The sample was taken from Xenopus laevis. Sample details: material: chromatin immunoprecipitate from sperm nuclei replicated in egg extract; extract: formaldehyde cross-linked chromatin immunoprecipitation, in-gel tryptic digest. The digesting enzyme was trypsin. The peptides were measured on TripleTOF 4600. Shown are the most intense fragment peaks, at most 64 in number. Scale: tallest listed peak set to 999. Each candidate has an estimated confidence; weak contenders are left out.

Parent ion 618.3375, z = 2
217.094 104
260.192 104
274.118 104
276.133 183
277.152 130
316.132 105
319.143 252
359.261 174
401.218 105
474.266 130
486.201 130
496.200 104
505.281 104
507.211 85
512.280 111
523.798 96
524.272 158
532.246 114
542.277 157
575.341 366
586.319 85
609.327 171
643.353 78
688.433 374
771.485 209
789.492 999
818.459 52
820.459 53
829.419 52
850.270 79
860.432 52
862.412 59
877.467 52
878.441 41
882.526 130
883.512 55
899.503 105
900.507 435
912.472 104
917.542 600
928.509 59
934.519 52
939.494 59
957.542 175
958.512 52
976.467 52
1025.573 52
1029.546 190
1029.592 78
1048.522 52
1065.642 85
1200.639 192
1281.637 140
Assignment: GNFQTLTDVIK
Match probability: 99%
Monoisotopic mass: 1234.6558 Da
Mass error: +3.8 ppm
Intensity explained: 33%
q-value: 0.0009
Neutral mass: 1234.660 Da
Labelled peaks: b3 (319.143); y3 (359.261); y9-H2O++ (523.798); y5 (575.341); prec-H2O++ (609.327); y6 (688.433); y8-H2O (899.503); y8-NH3 (900.507); y8 (917.542); b9 (976.467)